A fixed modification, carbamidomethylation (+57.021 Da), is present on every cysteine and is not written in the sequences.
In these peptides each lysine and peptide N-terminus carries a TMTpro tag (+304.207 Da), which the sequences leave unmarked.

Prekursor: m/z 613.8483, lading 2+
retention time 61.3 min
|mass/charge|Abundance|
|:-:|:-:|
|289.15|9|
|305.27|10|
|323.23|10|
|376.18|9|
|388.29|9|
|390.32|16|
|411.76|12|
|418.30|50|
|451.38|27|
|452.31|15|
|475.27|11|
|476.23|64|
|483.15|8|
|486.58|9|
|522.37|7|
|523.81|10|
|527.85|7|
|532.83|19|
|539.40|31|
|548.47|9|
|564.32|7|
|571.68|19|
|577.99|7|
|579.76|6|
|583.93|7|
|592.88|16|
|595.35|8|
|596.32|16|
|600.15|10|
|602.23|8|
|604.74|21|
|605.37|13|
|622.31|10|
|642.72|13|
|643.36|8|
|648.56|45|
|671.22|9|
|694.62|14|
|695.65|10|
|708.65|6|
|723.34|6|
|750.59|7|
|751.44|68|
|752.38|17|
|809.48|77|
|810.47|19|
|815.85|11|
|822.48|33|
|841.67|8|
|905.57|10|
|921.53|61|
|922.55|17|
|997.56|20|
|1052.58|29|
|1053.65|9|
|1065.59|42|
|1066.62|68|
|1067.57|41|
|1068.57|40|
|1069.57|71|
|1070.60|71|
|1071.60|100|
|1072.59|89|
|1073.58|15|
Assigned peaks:
y4 476.23
y6 752.38
y7 809.48
b1 418.30
b2 475.27
b3 622.31
b4 751.44
b5 822.48
b6 921.53
b7 1052.58
y2-NH3 289.15
a1 390.32
a4 723.34
parent-H2O++ 604.74
y7 13C 810.47
b6 13C 922.55
b7 13C 1053.65
Candidates, best first:
1. IGFEAVMR, very strong, 99%
PTMs: only the fixed ones; Elemental formula: C49[13C]7H92N12[15N]2O14S; Mass error: +0.6 ppm; Bond coverage: 7 of 7; Observed mass: 1225.682 Da; Order not fixed by the main ion series: none

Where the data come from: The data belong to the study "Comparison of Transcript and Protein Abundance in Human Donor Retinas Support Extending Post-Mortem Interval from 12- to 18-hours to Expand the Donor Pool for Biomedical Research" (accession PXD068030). The biological source of the sample is Homo sapiens. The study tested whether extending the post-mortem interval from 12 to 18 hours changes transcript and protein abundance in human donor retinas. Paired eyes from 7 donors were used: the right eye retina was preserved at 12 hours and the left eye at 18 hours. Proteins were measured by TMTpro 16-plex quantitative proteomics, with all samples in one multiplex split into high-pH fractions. Sample conditions: material: retina (macular punch inferior to fovea); mixed in multiplex: post-mortem interval 12 h and 18 h, 7 donors; fraction: high pH fraction 29% acetonitrile. The protein sample was treated with trypsin for digestion. The spectra come from Orbitrap Eclipse, and fragmentation was by CID. Expect fragment mass errors of up to 0.5 m/z.